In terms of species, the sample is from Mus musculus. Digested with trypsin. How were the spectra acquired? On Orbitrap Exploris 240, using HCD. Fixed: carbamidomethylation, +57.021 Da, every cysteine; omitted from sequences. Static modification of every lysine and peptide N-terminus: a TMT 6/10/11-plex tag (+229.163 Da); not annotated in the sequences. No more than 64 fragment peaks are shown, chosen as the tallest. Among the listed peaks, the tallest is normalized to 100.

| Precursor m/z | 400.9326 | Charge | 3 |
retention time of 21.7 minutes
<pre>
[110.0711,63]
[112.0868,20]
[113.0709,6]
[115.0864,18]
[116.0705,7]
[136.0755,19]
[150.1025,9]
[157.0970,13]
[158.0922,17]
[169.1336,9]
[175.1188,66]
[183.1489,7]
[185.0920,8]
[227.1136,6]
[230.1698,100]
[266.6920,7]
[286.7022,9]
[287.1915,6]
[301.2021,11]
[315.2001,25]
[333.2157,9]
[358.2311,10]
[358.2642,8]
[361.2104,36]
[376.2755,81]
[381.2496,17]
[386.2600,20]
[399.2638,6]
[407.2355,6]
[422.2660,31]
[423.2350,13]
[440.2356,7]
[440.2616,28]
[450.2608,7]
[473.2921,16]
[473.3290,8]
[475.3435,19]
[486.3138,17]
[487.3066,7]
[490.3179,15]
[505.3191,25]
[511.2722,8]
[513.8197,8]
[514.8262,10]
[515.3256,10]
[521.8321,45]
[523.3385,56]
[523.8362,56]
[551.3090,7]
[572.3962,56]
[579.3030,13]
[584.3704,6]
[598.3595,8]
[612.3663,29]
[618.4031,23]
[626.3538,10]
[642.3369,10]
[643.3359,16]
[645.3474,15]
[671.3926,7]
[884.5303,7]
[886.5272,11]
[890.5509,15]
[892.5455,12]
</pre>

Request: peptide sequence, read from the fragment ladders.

The precursor's neutral mass is 1199.776 Da, given m/z 400.9326 and charge 3+.

We read the y series from the C-terminus, starting from water plus a proton (19.018):
y1 376.2755: +357.2577 = K(+229.16)
y2 475.3435: +99.0680 = V
y3 572.3962: +97.0527 = P
From the end of the y ladder to the whole peptide (MH+): 628.39 = an unresolved gap

b series from the N-terminal end, starting value H+ (1.007):
b1 287.1915: +286.1842 = G with the terminal +229.16
b2 386.2600: +99.0685 = V
b3 473.2921: +87.0321 = S

b 473.2921 plus y 572.3962 differs from the neutral mass plus two protons by 156.10 = R

Peptide matched to the spectrum: GVSRPVK, computed mass 1199.776 Da.

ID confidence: 0.99
Assigned peaks:
m/z 376.28: y1
m/z 475.34: y2
m/z 572.40: y3
m/z 286.70: y3^2
m/z 287.19: b1
m/z 386.26: b2
m/z 473.29: b3
m/z 315.20: b4^2
m/z 399.26: y5-H2O^2
m/z 612.37: b4-NH3
m/z 358.26: a2
m/z 440.26: int VSRP
m/z 112.09: R-NH3 immonium
m/z 230.17: intact tag